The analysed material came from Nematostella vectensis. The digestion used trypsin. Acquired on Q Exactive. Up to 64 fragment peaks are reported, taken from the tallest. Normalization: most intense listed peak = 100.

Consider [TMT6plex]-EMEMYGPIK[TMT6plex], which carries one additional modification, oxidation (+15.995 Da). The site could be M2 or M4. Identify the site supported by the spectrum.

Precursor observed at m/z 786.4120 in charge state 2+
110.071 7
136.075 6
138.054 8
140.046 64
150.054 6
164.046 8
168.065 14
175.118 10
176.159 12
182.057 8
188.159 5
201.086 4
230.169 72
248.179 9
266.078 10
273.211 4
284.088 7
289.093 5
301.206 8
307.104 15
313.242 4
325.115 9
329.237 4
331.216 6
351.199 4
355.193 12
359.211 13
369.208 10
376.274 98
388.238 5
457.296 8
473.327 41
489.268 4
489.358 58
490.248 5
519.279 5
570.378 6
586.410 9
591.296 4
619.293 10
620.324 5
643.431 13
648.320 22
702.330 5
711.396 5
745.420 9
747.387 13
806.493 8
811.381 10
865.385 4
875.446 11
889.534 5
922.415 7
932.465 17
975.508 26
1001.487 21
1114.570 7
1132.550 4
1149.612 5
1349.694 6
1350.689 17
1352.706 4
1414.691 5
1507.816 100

Site assignment: M4 ([TMT6plex]-EMEM[Oxidation]YGPIK[TMT6plex]). It is M4, and not M2, that fits b(2) at 490.248 and b(3) at 619.293.

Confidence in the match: high
Ions assigned:
  136.075 imm. Y
  230.169 tag ion
  331.216 a(1)
  359.211 b(1)
  376.274 y(1)
  489.358 y(2)
  490.248 b(2)
  586.410 y(3)
  591.296 a(3)
  619.293 b(3)
  643.431 y(4)
  702.330 b(4)-CH4SO
  806.493 y(5)
  889.534 y(6)-CH4SO
  922.415 b(6)-CH4SO
  1132.550 b(8)-CH4SO
  1149.612 y(8)-CH4SO